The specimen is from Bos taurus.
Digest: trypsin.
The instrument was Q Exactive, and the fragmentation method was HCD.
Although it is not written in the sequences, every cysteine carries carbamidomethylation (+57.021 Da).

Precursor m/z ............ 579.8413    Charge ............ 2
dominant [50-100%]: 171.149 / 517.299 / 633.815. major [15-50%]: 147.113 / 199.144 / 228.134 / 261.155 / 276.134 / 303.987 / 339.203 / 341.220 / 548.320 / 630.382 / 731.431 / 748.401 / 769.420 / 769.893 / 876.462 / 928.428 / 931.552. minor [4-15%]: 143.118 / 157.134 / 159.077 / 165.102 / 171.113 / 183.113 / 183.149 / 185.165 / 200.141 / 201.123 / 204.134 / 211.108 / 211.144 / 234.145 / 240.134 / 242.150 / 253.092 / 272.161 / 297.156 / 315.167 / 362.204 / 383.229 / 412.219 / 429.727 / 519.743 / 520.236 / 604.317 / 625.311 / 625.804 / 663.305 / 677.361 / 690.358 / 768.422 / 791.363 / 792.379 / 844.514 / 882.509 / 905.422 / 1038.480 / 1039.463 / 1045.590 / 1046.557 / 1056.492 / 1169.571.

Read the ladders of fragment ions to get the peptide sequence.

Precursor record: m/z 579.8413 | charge 2+ | neutral mass 1157.668 Da.

From a start of water plus a proton (19.018), the y ions read from the C-terminal end:
y1 147.113: +128.095 = K
y2 234.145: +87.032 = S
y(n) 517.299: +283.154 = an unassigned stretch
y(n) 630.382: +113.083 = L/I
y(n) 731.431: +101.049 = T
y(n) 844.514: +113.083 = L/I
y(n) 931.552: +87.038 = S
y(n) 1045.590: +114.038 = N
The last y ion falls 113.09 short of MH+, which corresponds to L/I

Series: b; read from: N-terminus; start: a proton (1.007):
b2 228.134: +227.127 = a gap that fits A + R, or L/I + N, or Q + V (order open)
b3 315.167: +87.033 = S

Result: LNSLTL{283.154}SK, incomplete where a mass is shown. Each L may be isoleucine.

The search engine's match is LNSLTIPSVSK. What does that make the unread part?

PSV accounts for the 283.154 gap (calc. 283.153).
Whole peptide: calculated 1157.666 Da, measured 1157.668.

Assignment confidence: confident, 99%
Interpreted peaks: y(1) at 147.113, y(2) at 234.145, y(5) at 517.299, y(6) at 630.382, y(7) at 731.431, y(8) at 844.514, y(9) at 931.552, y(10) at 1045.590, b(2) at 228.134, b(3) at 315.167, b(2)-NH3 at 211.108, b(3)-H2O at 297.156, a(2) at 200.141
Another precursor seems to contribute: LGIQAEPLYR, 2+, precursor 580.33. Ions: b(2) at 171.113, y(4) at 548.320, y(5) at 677.361, y(6) at 748.401, y(7) at 876.462